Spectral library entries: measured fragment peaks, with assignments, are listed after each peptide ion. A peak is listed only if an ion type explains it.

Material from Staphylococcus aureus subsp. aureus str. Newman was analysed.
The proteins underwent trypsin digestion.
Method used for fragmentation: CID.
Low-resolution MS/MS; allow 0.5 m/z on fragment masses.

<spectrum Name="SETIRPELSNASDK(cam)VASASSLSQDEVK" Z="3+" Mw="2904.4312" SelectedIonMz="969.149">
<MZ>587.39 705.47 753.60 818.48 825.81 843.15 854.75 878.69 905.52 913.18 922.16 926.46 957.64 992.52 993.60 1063.63 1064.54 1101.37 1127.72 1128.58 1150.61 1151.67 1203.63 1221.59 1222.61 1266.42 1285.72 1320.74 1321.73 1330.95 1380.19 1400.74 1401.70</MZ>
<rel>98 230 189 140 330 999 97 571 231 224 288 107 328 526 188 295 132 157 122 79 539 262 88 859 491 124 143 260 189 203 114 278 141</rel>
<ann>"b_5" "y_6" "y_14++" "y_7" "y_23+++" "b_15++" "y_16++" "b_16++" "y_8" "b_17-H2O++" "b_17++" "b_8" "b_18++" "y_9" "y_9 isotope" "y_10" "y_10 isotope" "b_21++" "b_10" "b_10 isotope" "y_11" "y_11 isotope" "y_12-H2O" "y_12" "y_12 isotope" "b_24++" "b_12" "y_13" "y_13 isotope" "b_25++" "b_26++" "b_13" "b_13 isotope"</ann>
</spectrum>
Certainty: 0.85